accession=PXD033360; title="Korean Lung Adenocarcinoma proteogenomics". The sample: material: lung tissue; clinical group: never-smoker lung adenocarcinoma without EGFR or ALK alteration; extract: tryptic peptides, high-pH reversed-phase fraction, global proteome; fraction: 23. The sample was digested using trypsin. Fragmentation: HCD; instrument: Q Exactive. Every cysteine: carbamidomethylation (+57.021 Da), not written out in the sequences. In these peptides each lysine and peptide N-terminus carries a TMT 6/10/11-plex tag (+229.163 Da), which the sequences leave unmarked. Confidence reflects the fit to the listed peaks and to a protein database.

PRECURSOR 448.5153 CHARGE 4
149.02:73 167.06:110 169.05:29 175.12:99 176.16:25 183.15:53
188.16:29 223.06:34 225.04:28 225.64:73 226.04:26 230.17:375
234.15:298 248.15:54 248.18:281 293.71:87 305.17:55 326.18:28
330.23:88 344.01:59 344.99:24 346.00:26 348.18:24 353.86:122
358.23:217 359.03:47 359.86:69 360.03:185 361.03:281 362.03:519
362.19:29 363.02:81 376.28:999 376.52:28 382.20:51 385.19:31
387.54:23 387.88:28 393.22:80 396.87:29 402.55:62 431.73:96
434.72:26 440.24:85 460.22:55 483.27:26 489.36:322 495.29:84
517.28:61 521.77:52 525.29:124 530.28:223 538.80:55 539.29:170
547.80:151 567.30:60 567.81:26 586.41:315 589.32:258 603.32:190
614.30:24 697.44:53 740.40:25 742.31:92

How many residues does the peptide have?
11 residues in total.

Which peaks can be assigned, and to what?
{"376.28": "y1", "489.36": "y2", "586.41": "y3", "293.71": "y3^2", "358.23": "b1", "495.29": "b2", "248.15": "b2^2", "305.17": "b3^2", "362.19": "b4^2", "440.24": "b5^2", "326.18": "b6^3", "539.29": "b7^2", "359.86": "b7^3", "603.32": "b8^2", "402.55": "b8^3", "697.44": "y4-NH3", "431.73": "b5-NH3^2", "530.28": "b7-H2O^2", "330.23": "a1", "385.19": "internal NNR", "483.27": "internal RPTQ", "230.17": "whole tag"}

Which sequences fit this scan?
QHNNRPTQPLK, secure

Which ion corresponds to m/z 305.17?
For m/z 305.17, the assignment is b3^2: the first 3 residues (QHN), charge 2+.

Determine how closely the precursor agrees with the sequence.
The computed m/z is 448.5152; the error is therefore +0.2 ppm.

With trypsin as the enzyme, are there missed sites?
There are none.